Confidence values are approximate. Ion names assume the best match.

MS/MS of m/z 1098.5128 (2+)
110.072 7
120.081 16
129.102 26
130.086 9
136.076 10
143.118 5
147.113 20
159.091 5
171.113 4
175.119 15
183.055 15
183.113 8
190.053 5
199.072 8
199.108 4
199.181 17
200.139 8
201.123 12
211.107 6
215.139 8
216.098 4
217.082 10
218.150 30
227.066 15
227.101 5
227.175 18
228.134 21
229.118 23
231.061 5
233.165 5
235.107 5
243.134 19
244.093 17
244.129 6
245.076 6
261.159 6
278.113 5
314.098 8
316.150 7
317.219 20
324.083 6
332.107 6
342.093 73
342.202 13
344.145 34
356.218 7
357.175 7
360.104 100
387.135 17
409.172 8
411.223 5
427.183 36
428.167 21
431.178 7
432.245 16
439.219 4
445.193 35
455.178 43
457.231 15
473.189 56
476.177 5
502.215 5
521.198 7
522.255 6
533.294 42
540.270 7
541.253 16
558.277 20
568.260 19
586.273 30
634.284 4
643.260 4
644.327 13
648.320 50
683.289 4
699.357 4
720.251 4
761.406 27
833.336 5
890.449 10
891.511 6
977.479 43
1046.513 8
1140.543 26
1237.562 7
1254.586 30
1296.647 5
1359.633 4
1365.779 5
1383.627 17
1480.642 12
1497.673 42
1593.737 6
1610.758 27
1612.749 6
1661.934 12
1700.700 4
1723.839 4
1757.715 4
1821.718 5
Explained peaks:
y1 147.113
y2 218.150
y3 317.219
y4 432.245
y5 533.294
y6 648.320
y7 761.406
y8 890.449
y9 977.479
y10 1140.543
y11 1254.586
y12 1383.627
y13 1497.673
y14 1610.758
y15 1723.839
b2 245.076
b3 360.104
b4 473.189
b5 586.273
b6 699.357
y1-H2O 129.102
y1-NH3 130.086
y2-H2O 200.139
y2-NH3 201.123
y11-NH3 1237.562
y13-NH3 1480.642
y14-NH3 1593.737
b2-H2O 227.066
b3-H2O 342.093
b4-H2O 455.178
b5-H2O 568.260
a2 217.082
a3 332.107
a4 445.193
a5 558.277
int. VA-CO 143.118
int. VA 171.113
int. LL-CO 199.181
int. EI-CO 215.139
int. NE-CO 216.098
int. LL 227.175
int. LN 228.134
int. DL 229.118
int. DD 231.061
int. EI 243.134
int. NE 244.093
int. NY 278.113
int. TDV 316.150
int. DLL 342.202
int. DDL 344.145
int. LNE 357.175
int. DTDV 431.178
int. DDLL 457.231
int. NENY 521.198
imm(Y) 136.076
Best match: EDDLLLNENYSEIDTDVAK - 0.99
Formula: C93H146N22O39; Calculated monoisotopic mass: 2195.0118 Da; Precursor error: -0.3 ppm; Share of listed intensity explained: 76%; Bond coverage: 17 of 18; Neutral mass: 2195.011 Da; Order not shown by the fragments: E1-D2

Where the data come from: The study's record names Spodoptera frugiperda and Trichoplusia ni. Recorded for this sample: strain: Sf21; material: cells; extract: tryptic peptides, high pH reversed-phase prefractionated; method: MaxQuant Andromeda peak list, HCD FTMS. The digestion used trypsin. Fragment m/z values are singly charged equivalents where a charge could be assigned, and as recorded otherwise.